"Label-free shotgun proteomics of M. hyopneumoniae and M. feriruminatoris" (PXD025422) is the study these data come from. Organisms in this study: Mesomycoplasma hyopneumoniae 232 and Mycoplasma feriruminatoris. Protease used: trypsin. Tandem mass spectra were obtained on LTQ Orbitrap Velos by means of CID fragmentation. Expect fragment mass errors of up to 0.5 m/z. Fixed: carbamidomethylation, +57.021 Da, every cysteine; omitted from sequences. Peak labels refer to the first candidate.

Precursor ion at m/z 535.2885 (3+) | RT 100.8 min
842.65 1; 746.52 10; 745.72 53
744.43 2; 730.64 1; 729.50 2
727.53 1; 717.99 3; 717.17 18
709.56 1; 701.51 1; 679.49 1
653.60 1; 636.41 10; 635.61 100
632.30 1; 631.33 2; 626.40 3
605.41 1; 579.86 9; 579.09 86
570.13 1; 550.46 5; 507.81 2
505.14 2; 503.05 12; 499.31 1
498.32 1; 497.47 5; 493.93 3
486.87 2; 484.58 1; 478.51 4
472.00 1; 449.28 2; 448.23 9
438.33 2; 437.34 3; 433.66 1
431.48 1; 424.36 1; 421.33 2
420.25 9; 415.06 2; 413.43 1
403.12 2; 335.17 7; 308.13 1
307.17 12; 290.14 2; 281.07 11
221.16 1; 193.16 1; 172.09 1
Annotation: [(307.17, "a4"), (335.17, "b4"), (420.25, "a5 or y7-H2O++"), (448.23, "b5"), (449.28, "b5 isotope"), (493.93, "y8++"), (497.47, "y13+++"), (550.46, "y9++"), (579.09, "y10++"), (626.40, "y11-H2O++"), (631.33, "y5"), (635.61, "y11++"), (717.17, "y12++"), (745.72, "y13++")]
Top candidate: GGGYIGIELLEAFHK
Conf.: very strong, 99%
Runners-up: -
Mods: none
Chemical formula: C75H114N18O21
Theoretical neutral mass: 1602.8406 Da
Precursor error: +1.9 ppm
Bond coverage: 7 of 14
Precursor neutral mass: 1602.844 Da